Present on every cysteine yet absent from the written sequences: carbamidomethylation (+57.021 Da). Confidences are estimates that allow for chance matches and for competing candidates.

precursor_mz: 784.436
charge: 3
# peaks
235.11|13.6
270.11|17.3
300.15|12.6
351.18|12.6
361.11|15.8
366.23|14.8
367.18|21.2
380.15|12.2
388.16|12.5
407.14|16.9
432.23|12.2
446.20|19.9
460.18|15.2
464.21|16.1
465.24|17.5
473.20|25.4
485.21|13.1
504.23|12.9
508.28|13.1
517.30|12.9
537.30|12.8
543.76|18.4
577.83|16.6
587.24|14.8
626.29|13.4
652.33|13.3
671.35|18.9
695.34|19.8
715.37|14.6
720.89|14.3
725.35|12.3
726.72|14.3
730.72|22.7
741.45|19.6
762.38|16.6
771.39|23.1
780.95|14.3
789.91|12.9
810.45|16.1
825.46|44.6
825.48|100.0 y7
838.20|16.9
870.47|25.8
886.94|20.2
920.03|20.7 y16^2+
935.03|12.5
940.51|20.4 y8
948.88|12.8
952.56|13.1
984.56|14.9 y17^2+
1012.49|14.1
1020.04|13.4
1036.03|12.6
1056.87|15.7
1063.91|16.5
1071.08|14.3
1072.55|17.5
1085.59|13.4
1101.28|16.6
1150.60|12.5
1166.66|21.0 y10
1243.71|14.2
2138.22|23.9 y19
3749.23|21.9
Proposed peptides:
1. NVVAECLGKLTLIDPETLLPR 0.90
PTMs: only the fixed ones
Calculated monoisotopic mass: 2350.2930 Da
Intensity explained: 18%
From protein: Cullin-associated NEDD8-dissociated protein 1 (Cand1, Q6ZQ38)
Residues: 949-969
Stretches of unproven order: N1-V2, V3-A4, C6-T11, P15-R21

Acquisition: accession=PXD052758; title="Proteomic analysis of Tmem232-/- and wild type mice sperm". Sampled organism(s): Mus musculus. The study asks how loss of the transmembrane protein TMEM232 causes immotile, malformed sperm and male infertility in mice. Sperm from caudal epididymides of three Tmem232 knockout and three wild-type adult mice were compared by TMT-labelled quantitative proteomics. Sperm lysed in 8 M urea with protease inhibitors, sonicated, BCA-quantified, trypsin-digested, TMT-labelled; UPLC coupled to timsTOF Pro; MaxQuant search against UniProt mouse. The sample: material: sperm from caudal epididymis; time: 8 weeks old; multiplexed genotypes: Tmem232 knockout and wild type. Proteins were proteolysed with trypsin. The instrument in this experiment was timsTOF Pro. Processing: isotope clusters collapsed and converted to charge 1; other peaks left as measured.